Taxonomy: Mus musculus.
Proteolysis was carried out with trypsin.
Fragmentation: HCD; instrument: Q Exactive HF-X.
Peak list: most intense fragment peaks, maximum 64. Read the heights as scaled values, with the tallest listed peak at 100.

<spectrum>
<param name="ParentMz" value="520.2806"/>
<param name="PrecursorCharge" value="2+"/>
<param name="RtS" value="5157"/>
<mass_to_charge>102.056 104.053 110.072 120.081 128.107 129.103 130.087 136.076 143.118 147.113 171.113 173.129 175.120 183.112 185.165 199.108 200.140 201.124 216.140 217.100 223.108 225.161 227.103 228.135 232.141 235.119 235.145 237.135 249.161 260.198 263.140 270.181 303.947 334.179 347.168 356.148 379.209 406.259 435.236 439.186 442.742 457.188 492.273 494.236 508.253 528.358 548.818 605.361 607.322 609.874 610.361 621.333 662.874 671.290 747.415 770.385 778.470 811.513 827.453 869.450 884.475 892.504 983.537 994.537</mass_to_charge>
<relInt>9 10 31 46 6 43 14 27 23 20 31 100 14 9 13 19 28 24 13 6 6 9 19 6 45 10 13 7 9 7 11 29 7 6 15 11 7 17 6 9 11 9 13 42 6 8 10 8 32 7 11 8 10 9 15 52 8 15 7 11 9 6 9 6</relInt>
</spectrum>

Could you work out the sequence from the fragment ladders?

Precursor m/z 520.2806 at 2+ works out to 1038.547 Da neutral mass.

Stepping through the y ions from the C-terminus, beginning from water plus a proton (19.018):
y1 175.120: +156.102 = R
y2 232.141: +57.021 = G
y3 347.168: +115.027 = maybe D
y4 494.236: +147.068 = F
y5 607.322: +113.086 = L/I
y6 770.385: +163.063 = Y
y7 869.450: +99.065 = V
Interval from the last y ion to the full peptide (MH+): 170.10 = possibly A + V, or G + L/I (order not shown)

With a proton (1.007) as the starting point, the b ladder from the N-terminus reads:
b2 171.113: +170.106 = possibly A + V, or G + L/I (order not shown)
b3 270.181: +99.068 = V

That gives <gap 170.106>VYLF<gap 115.027>GR; these steps do not settle the rest. Mass does not tell L from I, so L stands for either.

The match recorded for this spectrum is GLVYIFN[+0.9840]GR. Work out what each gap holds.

GL weighs 170.106, for the gap of 170.106.
N[+0.9840] weighs 115.027, for the gap of 115.027.
Calculated mass 1038.550 Da; observed 1038.547 Da.

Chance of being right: 99%
Marked peaks:
* 120.081 = Imm-F
* 136.076 = Imm-Y
* 143.118 = a2
* 171.113 = b2
* 175.120 = y1
* 232.141 = y2
* 270.181 = b3
* 347.168 = y3
* 494.236 = y4
* 607.322 = y5
* 770.385 = y6
* 869.450 = y7